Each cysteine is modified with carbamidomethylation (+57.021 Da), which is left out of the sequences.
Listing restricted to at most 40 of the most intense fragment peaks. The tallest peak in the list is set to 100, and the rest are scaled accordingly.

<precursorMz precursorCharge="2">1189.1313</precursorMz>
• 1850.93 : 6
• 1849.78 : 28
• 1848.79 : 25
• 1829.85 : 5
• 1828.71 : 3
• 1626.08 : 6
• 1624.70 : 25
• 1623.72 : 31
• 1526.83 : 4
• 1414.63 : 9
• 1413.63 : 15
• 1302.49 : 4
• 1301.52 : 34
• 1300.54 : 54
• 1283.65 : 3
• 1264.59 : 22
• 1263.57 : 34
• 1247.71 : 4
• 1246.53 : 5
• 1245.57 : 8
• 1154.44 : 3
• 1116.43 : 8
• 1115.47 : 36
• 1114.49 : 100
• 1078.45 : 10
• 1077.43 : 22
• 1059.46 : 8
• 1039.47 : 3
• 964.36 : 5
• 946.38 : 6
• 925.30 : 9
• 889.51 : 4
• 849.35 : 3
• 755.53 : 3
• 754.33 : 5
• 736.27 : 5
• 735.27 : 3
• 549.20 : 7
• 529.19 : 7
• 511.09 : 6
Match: TAQDLPQPLLWPQLQVSEGEK - 0.90
Mods: none | Formula: C107H169N27O34 | Precursor mass error: +6.5 ppm | Bonds covered: 9 of 20 | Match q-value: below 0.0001 | Protein match: Lipopolysaccharide heptosyltransferase 2 (waaF, P37692) | Protein positions: 147-167 | Protein's organism: Escherichia coli | Measured neutral mass: 2376.248 Da
Explained peaks: 1114.49: y10 | 1300.54: y11 | 1115.47: y10 isotope | 1301.52: y11 isotope | 1263.57: b11 | 1623.72: y14 | 1849.78: y16 isotope | 1848.79: y16 | 1624.70: y14 isotope | 1077.43: b10 | 1264.59: b11 isotope | 1413.63: y12 | 1078.45: b10 isotope | 925.30: y16^2 | 1414.63: y12 isotope | 1059.46: b10-H2O | 1245.57: b11-H2O | 549.20: y5 | 529.19: b5 | 946.38: b9-H2O | 511.09: b5-H2O | 754.33: b7 | 736.27: b7-H2O | 964.36: b9 | 1526.83: y13 | 889.51: y8 | 1283.65: y11-NH3 | 1039.47: y18^2

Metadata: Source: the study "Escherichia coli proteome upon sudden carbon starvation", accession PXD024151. Sampled organism(s): Escherichia coli. Sample details: material: cells. Digestion of the proteins employed trypsin. Spectra from LTQ Orbitrap Elite, fragmentation method CID. Low-resolution MS/MS; allow 0.5 m/z on fragment masses.